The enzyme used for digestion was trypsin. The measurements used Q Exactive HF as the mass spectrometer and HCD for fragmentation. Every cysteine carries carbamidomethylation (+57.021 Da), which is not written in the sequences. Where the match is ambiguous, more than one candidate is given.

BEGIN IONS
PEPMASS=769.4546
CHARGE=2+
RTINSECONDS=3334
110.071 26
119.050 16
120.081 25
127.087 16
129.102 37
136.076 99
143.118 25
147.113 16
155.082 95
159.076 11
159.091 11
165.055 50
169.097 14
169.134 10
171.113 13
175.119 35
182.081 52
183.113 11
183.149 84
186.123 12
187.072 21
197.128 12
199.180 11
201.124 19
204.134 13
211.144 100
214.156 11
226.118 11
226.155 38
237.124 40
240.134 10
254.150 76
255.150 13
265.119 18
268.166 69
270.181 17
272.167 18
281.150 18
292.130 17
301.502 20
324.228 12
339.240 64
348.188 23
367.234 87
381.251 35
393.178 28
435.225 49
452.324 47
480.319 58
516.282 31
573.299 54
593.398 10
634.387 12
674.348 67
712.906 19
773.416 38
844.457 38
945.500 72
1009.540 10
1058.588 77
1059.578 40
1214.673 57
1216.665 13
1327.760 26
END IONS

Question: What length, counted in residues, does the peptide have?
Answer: The peptide is 17 residues long.

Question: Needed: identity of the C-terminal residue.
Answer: Lysine (K).

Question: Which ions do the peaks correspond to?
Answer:
* 147.113 = y1 +K
* 204.134 = y2 +G
* 348.188 = y4 +GS
* 516.282 = y6 +PA
* 573.299 = y7 +G
* 674.348 = y8 +T
* 773.416 = y9 +V
* 844.457 = y10 +A
* 945.500 = y11 +T
* 1058.588 = y12 +L
* 1214.673 = y14 +GV
* 1327.760 = y15 +L
* 712.906 = y16^2+ +P
* 211.144 = b2 +IP
* 324.228 = b3 +L
* 381.251 = b4 +G
* 480.319 = b5 +V
* 593.398 = b6 +L
* 129.102 = y1-H2O
* 186.123 = y2-H2O
* 183.149 = a2
* 452.324 = a5
* 226.118 = int GPA
* 268.166 = int PLG
* 270.181 = int LGV
* 367.234 = int PLGV

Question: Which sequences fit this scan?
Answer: IPLGVLTAVTGPAGSGK [0.99]

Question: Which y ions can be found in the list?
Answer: y1, y2, y4, y6, y7, y8, y9, y10, y11, y12, y14, y15 and y16.